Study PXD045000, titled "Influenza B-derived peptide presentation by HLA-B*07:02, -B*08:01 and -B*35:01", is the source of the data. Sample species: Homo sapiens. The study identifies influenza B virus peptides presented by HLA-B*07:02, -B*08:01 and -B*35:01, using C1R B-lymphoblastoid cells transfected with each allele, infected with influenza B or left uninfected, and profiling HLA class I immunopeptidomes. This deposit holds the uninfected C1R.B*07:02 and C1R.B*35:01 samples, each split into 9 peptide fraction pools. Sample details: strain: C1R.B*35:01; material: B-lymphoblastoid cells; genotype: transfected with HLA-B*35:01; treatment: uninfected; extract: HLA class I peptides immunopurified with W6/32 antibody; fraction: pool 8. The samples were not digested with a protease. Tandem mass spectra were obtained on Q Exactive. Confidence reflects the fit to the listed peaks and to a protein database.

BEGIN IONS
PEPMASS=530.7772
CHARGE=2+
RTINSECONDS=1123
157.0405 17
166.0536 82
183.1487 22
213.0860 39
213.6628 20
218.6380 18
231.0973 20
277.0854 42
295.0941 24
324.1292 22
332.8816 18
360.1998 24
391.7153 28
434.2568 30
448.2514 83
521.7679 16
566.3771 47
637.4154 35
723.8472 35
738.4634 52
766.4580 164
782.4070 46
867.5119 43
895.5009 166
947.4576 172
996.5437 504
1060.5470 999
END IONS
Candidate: IPRAKAEEM(ox)
Confidence: almost certain
Mods: oxidation on M9
Elemental formula: C44H77N13O15S
Precursor error: +1.5 ppm
Explained intensity: 69%
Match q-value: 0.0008
Species: Homo sapiens
Peak annotations:
166.0536  y(1)
183.1487  a(2)
231.0973  y(2)-CH4SO
277.0854  y(2)-H2O
295.0941  y(2)
448.2514  b(8)²⁺
521.7679  prec-H2O²⁺
566.3771  b(5)
637.4154  b(6)
738.4634  a(7)
766.4580  b(7)
895.5009  b(8)
947.4576  y(8)
1060.5470  prec